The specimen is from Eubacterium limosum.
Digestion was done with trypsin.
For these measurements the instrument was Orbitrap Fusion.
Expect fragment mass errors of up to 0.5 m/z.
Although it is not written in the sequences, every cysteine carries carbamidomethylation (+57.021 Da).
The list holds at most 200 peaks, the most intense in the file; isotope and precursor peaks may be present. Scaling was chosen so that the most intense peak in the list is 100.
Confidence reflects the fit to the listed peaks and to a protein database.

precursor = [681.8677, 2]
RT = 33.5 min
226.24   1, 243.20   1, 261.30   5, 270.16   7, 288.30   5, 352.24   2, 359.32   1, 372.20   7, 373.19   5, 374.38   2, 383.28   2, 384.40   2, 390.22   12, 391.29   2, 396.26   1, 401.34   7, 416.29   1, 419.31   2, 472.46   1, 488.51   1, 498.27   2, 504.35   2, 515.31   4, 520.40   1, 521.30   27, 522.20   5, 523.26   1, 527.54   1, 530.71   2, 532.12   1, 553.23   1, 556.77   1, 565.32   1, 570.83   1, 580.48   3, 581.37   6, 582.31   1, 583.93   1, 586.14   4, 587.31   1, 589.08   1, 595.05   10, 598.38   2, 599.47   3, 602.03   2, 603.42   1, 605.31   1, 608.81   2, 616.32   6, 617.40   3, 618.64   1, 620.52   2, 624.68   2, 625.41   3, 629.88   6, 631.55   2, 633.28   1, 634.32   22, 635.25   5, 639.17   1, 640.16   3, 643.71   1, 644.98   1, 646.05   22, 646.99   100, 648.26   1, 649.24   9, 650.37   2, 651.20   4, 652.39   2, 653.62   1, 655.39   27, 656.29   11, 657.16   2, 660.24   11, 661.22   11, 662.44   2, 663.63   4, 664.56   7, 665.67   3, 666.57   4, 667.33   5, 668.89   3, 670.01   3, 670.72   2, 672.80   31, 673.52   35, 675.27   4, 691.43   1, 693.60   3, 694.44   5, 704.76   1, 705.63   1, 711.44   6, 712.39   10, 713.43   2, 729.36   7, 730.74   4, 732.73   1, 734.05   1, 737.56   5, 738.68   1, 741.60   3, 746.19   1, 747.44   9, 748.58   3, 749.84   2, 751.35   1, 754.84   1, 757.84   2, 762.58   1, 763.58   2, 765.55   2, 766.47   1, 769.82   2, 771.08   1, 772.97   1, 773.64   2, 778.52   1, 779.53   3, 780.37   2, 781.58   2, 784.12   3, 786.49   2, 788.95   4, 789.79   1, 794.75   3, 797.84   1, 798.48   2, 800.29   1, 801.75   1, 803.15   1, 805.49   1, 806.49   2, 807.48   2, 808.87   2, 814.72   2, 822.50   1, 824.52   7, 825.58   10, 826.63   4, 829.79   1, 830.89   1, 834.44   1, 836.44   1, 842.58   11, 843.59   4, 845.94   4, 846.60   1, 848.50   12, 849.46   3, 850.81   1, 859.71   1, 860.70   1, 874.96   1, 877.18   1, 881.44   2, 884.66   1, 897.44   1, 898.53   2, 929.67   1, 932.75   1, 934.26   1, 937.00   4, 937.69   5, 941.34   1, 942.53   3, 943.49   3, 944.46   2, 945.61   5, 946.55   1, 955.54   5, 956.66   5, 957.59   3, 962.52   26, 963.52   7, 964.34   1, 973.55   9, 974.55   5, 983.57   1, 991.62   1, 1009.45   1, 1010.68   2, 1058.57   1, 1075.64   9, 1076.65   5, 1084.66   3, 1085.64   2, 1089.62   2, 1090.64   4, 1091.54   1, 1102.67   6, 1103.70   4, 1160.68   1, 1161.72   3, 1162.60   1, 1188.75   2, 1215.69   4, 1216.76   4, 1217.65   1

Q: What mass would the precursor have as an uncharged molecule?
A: (m/z − 1.00728) × 2 = 1361.721 Da.

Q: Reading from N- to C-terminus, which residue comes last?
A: It is lysine (K).

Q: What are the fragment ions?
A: 261.30 (y2 +NK) | 390.22 (y3 +E) | 521.30 (y4 +M) | 634.32 (y5 +L) | 747.44 (y6 +L) | 848.50 (y7 +T) | 962.52 (y8 +N) | 1075.64 (y9 +L) | 1188.75 (y10 +L) | 595.05 (y10^2) | 401.34 (b4) | 515.31 (b5 +N) | 842.58 (b8 +TLL) | 973.55 (b9 +M) | 1102.67 (b10 +E) | 372.20 (y3-H2O) | 270.16 (b3-H2O) | 383.28 (b4-H2O) | 498.27 (b5-NH3) | 598.38 (b6-H2O) | 711.44 (b7-H2O) | 712.39 (b7-NH3) | 824.52 (b8-H2O) | 825.58 (b8-NH3) | 955.54 (b9-H2O) | 1084.66 (b10-H2O) | 672.80 (prec-H2O^2) | 391.29 (y3+i) | 522.20 (y4+i) | 635.25 (y5+i) | 713.43 (b7-NH3+i) | 748.58 (y6+i) | 826.63 (b8-NH3+i) | 843.59 (b8+i) | 849.46 (y7+i) | 963.52 (y8+i) | 974.55 (b9+i) | 1076.65 (y9+i) | 1085.64 (b10-H2O+i) | 1103.70 (b10+i)

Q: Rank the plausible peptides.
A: SSLLNTLLMENK
How sure: 0.99
Next best: none

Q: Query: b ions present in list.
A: b4, b5, b8, b9 and b10.

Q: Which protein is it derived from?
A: tRNA modification GTPase MnmE (mnmE, A0AAC9QRX1), residues 241 to 252; number of other genes with the same peptide: 1.

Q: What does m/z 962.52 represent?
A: The ion y8 accounts for m/z 962.52: the last 8 residues (NTLLMENK), charge 1+.